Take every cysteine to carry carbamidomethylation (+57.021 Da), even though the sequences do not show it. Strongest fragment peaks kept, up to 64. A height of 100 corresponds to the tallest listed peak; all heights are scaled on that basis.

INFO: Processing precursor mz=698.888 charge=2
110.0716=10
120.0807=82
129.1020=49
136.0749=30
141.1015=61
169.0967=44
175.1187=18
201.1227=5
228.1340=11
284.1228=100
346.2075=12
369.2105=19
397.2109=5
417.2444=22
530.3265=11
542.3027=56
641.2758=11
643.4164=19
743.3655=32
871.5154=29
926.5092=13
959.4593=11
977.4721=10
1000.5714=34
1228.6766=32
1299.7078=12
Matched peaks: 346.21: y4; 417.24: y5 +A; 530.33: y6 +L; 643.42: y7 +L; 871.52: y9 +DI; 1000.57: y10 +E; 1228.68: y12 +DL; 1299.71: y13 +A; 169.10: b2 +PA; 284.12: b3 +D; 397.21: b4 +L; 641.28: b6 +ED; 129.10: y1-H2O; 201.12: y2-NH3; 141.10: a2; 369.21: a4
Shortlist:
1) PADLEDILLAGAAK [0.99]
Modifications: none; Elemental formula: C62H105N15O21; Explained intensity: 63%; Bond coverage: 10 of 13; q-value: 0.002; Protein: Tryptophan--tRNA ligase (trpS, Q88NA1); Organism: Pseudomonas putida; Measured neutral mass: 1395.761 Da

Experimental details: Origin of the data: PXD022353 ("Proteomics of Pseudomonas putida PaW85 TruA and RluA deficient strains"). The sample is from Pseudomonas putida KT2440. Experimental condition: strain: PaW85 (KT2440 isogenic); material: whole cells; genotype: wild type; medium: M9 glucose + casamino acids; time: mid-log phase. Protein digestion was performed with trypsin. Recorded on LTQ Orbitrap XL.